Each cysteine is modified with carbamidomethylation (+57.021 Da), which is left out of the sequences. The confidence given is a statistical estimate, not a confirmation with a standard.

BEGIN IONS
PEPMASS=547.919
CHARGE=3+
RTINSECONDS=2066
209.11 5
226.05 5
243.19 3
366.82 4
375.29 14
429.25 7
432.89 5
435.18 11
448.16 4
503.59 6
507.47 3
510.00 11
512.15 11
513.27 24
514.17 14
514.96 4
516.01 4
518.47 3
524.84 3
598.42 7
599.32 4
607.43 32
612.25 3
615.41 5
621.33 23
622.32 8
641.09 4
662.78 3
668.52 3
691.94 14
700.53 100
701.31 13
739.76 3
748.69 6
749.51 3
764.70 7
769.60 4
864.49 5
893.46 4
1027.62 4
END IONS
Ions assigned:
435.18,y(4)
621.33,y(6)
375.29,y(7)^2
864.49,y(8)
432.89,y(8)^2
1027.62,y(9)
607.43,y(10)^2
700.53,y(11)^2
510.00,y(12)^3
243.19,b(2)
429.25,b(3)
615.41,b(4)
893.46,b(6)
622.32,y(6) M+1
Match: NKWWYDKGECGAK (secure)
Modifications: only the fixed ones
Formula: C74H104N20O21S
Theoretical neutral mass: 1640.7406 Da
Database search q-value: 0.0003

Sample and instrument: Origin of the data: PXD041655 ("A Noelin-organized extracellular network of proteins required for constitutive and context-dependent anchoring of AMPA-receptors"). The study's record names Mus musculus and Rattus norvegicus. The sample: method: Orbitrap Elite, nanoLC-MS/MS, CID top-10, positive; genotype: Noelin-1/2/3 triple knockout; treatment: affinity purification with anti-GluA1-4 antibody mix. Proteolytic enzyme: trypsin. Precursor fragmentation: CID. The fragment scans are low resolution (about ±0.5 m/z).